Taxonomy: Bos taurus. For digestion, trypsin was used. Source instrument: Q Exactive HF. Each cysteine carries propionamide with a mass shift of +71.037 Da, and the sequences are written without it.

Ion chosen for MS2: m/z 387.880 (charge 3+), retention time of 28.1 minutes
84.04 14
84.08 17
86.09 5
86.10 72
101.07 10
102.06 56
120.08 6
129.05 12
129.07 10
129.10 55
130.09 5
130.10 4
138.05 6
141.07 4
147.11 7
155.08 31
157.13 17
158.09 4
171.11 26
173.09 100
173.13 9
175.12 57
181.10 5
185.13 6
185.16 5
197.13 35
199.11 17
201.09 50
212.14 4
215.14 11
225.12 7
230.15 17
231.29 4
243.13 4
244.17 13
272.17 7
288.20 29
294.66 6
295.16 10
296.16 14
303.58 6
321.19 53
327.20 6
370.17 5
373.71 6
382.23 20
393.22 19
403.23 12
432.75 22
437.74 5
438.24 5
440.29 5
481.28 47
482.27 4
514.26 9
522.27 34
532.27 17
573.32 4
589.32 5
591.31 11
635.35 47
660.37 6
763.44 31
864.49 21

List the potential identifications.
AEPTKIEAFR (0.99)

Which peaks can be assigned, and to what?
m/z 84.04: E-18 immonium
m/z 84.08: K-17 immonium
m/z 86.10: L/I immonium
m/z 102.06: E immonium
m/z 120.08: F immonium
m/z 158.09: y1-17
m/z 171.11: int PT-28
m/z 173.09: a2
m/z 175.12: y1
m/z 181.10: int PT-18
m/z 199.11: int PT
m/z 201.09: b2
m/z 212.14: int TK-18
m/z 215.14: int IE-28
m/z 225.12: int IE-18
m/z 230.15: int TK
m/z 243.13: int IE
m/z 321.19: y8(3+)
m/z 327.20: int PTK
m/z 373.71: y6-17(2+)
m/z 382.23: y6(2+)
m/z 393.22: y3
m/z 432.75: y7(2+)
m/z 440.29: int PTKI
m/z 481.28: y8(2+)
m/z 522.27: y4
m/z 635.35: y5
m/z 763.44: y6
m/z 864.49: y7